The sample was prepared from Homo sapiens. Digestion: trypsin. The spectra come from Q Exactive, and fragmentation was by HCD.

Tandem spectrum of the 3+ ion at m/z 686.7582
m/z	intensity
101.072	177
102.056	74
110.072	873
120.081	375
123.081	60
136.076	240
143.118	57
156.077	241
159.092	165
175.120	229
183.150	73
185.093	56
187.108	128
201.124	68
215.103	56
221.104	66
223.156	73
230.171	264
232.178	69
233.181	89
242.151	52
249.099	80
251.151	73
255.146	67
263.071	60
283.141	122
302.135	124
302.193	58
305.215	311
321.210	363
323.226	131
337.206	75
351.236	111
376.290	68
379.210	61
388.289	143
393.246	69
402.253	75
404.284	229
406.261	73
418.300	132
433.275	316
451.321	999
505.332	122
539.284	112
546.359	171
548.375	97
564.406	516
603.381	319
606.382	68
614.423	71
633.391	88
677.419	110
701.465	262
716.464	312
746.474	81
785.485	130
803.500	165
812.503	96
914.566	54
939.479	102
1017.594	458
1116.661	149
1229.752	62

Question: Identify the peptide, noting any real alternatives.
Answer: (+304.21)-QLGLSVDVLQHLK(+304.21)
ID confidence: 99%
Other possibilities: none in contention

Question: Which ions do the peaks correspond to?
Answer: 451.321 y1 +K(+304.21); 564.406 y2 +L; 701.465 y3 +H; 351.236 y3++; 433.275 b1 +(+304.21)-Q; 546.359 b2 +L; 603.381 b3 +G; 716.464 b4 +L; 803.500 b5 +S; 1017.594 b7 +VD; 1116.661 b8 +V; 1229.752 b9 +L; 812.503 y4-NH3; 785.485 b5-H2O; 187.108 internal SV; 201.124 internal LS; 215.103 internal VD; 223.156 internal HL-CO; 242.151 internal LQ; 251.151 internal HL; 302.135 internal SVD; 379.210 internal LQH; 101.072 Imm-Q; 110.072 Imm-H; 305.215 whole tag